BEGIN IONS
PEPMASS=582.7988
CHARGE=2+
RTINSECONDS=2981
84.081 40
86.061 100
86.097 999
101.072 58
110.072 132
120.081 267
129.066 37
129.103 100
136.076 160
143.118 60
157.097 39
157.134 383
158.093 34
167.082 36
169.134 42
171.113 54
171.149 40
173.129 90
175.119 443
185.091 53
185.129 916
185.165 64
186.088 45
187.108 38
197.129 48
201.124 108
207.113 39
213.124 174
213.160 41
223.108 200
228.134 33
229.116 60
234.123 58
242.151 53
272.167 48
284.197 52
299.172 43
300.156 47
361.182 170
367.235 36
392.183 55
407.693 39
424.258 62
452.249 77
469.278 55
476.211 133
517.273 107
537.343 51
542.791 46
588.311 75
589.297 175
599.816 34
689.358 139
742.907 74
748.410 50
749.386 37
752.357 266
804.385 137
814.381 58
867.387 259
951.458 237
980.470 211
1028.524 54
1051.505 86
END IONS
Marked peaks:
mz,ion
175.119,y(1) +R
361.182,y(3) +AD
476.211,y(4) +D
589.297,y(5) +L
752.357,y(6) +Y
867.387,y(7) +D
980.470,y(8) +L
1051.505,y(9) +A
185.129,b(2) +LA
158.093,y(1)-17
157.134,a(2)
201.124,internal LD-28
229.116,internal LD
300.156,internal ALD
392.183,internal LDY
86.097,imm L/I
136.076,imm Y
Peptide: LALDYLDADR (99%)
Modifications: none | Theoretical neutral mass: 1163.5823 Da | Explained intensity: 57% | Backbone bonds with an ion: 8 of 9 | From protein: Vitamin B12-dependent ribonucleotide reductase (nrdJ, Q0RDY5) | Position in protein: 853-862 | Order taken from the database: A8-D9

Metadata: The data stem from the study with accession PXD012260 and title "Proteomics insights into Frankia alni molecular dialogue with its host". Organism: Frankia alni ACN14a. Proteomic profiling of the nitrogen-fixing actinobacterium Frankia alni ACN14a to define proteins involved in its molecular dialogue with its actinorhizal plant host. Sample details: strain: ACN14a. The digesting enzyme was trypsin. Recorded on Q Exactive.